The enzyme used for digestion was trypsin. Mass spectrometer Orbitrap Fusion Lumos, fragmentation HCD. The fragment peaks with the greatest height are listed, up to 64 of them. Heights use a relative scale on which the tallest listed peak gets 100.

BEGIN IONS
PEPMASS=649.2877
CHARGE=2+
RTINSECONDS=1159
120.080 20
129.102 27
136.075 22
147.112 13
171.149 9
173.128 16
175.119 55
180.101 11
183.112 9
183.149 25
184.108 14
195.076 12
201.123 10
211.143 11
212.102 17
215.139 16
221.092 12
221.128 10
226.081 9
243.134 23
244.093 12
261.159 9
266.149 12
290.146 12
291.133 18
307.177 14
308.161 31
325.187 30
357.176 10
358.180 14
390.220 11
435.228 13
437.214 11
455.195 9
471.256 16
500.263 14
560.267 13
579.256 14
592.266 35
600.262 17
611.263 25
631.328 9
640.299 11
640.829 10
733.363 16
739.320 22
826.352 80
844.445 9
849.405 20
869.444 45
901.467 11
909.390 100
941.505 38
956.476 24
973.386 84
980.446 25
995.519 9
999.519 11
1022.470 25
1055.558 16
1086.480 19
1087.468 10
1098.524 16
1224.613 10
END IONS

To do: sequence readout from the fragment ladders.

The neutral mass calculated from the precursor m/z 649.2877 and charge 2+ is 1296.561 Da.

y ions read from the C-terminal end; the starting point is water plus a proton (19.018):
y1 175.119: +156.101 = R
y2 290.146: +115.027 = D
y3 437.214: +147.068 = F
y 611.263: +174.049 = possibly S + S
y 739.320: +128.057 = Q
y 826.352: +87.032 = S
y 973.386: +147.034 = M(+15.99)
y 1086.480: +113.094 = L/I
Delta mass, final y ion to intact peptide (MH+): 211.09 = a gap that fits N + P (order open)

b ions read from the N-terminal end; the starting point is a proton (1.007):
b2 212.102: +211.095 = a gap that fits N + P (order open)
b3 325.187: +113.085 = L/I

Result: [gap 211.095]LM(ox)SQ[gap 174.049]FDR, incomplete where a mass is shown. Any L could be I.

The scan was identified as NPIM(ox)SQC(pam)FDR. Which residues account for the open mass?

- NP: calculated 211.096, observed 211.095
- C(pam): calculated 174.046, observed 174.049
Total: 1296.559 Da calculated, 1296.561 Da from the precursor.

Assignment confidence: strong, 90%
Peak labels:
ion	m/z
y7-CH4SO+	909.390
y7+	973.386
y6+	826.352
y1+	175.119
y9++	592.266
b3-NH3+	308.161
b3+	325.187
y8-CH4SO+	1022.470
y4+	611.263
y5+	739.320
imm. F	120.080
y8+	1086.480
b2+	212.102
int(PIM(ox))	358.180
b3-H2O+	307.177
a2+	184.108
y9-CH4SO++	560.267
y2+	290.146
b2-NH3+	195.076
y3+	437.214
b4-NH3+	455.195